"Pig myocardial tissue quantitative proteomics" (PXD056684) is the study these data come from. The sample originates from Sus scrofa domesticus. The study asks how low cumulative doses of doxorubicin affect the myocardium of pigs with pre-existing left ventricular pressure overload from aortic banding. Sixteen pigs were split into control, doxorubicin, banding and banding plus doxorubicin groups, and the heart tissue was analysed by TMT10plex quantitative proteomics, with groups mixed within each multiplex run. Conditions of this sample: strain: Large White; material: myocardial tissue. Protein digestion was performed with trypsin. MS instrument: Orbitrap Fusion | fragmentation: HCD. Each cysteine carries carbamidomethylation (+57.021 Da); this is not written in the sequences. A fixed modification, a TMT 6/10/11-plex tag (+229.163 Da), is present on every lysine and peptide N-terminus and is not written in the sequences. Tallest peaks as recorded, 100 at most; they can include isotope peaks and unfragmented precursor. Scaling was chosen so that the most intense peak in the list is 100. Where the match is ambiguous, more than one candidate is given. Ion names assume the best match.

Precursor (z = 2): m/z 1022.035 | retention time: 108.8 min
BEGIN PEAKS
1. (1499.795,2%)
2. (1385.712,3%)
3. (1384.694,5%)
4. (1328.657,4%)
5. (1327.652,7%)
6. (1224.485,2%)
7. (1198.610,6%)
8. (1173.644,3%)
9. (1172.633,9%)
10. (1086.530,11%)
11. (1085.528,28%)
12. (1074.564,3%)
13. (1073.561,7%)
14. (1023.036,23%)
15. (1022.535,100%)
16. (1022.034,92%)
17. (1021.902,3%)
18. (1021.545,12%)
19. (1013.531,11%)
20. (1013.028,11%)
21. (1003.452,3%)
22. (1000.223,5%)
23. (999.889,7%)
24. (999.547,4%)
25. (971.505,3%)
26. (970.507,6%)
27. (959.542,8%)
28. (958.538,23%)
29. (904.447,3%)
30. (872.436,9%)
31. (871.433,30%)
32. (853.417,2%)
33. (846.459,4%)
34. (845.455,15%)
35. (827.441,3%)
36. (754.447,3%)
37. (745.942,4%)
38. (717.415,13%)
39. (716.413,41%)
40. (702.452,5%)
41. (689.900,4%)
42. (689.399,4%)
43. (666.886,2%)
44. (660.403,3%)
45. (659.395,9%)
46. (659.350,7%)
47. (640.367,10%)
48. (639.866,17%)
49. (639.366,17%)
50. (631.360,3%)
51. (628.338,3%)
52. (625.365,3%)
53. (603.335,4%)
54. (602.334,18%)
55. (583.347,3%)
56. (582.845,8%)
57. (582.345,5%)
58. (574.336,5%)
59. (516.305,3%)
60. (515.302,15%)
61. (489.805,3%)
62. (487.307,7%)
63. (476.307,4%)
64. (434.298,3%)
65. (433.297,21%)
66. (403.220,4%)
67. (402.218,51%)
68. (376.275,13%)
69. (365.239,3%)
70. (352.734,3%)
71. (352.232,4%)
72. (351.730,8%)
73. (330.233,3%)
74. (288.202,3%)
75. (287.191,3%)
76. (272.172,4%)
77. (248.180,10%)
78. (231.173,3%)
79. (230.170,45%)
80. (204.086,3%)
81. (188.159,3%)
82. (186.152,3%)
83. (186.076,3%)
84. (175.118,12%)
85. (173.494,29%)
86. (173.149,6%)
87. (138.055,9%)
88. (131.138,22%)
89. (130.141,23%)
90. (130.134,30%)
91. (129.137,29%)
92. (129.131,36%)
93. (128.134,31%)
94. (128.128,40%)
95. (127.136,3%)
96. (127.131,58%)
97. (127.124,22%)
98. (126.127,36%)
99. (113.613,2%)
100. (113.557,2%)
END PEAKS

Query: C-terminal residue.
It is lysine (K).

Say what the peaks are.
376.275 (y1); 433.297 (y2); 659.395 (y4); 716.413 (y5); 845.455 (y6); 958.538 (y7); 1073.561 (y8); 1172.633 (y9); 287.191 (b1); 402.218 (b2); 515.302 (b3); 602.334 (b4); 659.350 (b5); 871.433 (b7); 970.507 (b8); 1085.528 (b9); 1198.610 (b10); 1327.652 (b11); 827.441 (y6-H2O); 853.417 (b7-H2O); 487.307 (a3); 574.336 (a4); 631.360 (a5); 1013.028 (precursor-H2O++); 1022.034 (precursor++); 230.170 (tag ion); 126.127 (tag reporter); 127.124 (tag reporter); 127.131 (tag reporter); 127.136 (tag reporter); 128.128 (tag reporter); 128.134 (tag reporter); 129.131 (tag reporter); 129.137 (tag reporter); 130.134 (tag reporter); 130.141 (tag reporter); 131.138 (tag reporter); 231.173 (tag ion 13C); 403.220 (b2 13C); 434.298 (y2 13C); 516.305 (b3 13C); 603.335 (b4 13C); 660.403 (y4 13C); 717.415 (y5 13C); 846.459 (y6 13C); 872.436 (b7 13C); 959.542 (y7 13C); 971.505 (b8 13C); 1013.531 (precursor-H2O++ 13C); 1022.535 (precursor++ 13C); 1023.036 (precursor++ 13C2); 1074.564 (y8 13C); 1086.530 (b9 13C); 1173.644 (y9 13C); 1328.657 (b11 13C)

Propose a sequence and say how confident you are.
GDISGPDVDIEGPEGK (0.99)

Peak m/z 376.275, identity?
The peak at m/z 376.275 is the ion y1, which here means the last residue (K), charge 1+.

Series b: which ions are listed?
b1, b2, b3, b4, b5, b7, b8, b9, b10 and b11.

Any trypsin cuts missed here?
There are none.

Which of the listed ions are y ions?
y1, y2, y4, y5, y6, y7, y8 and y9.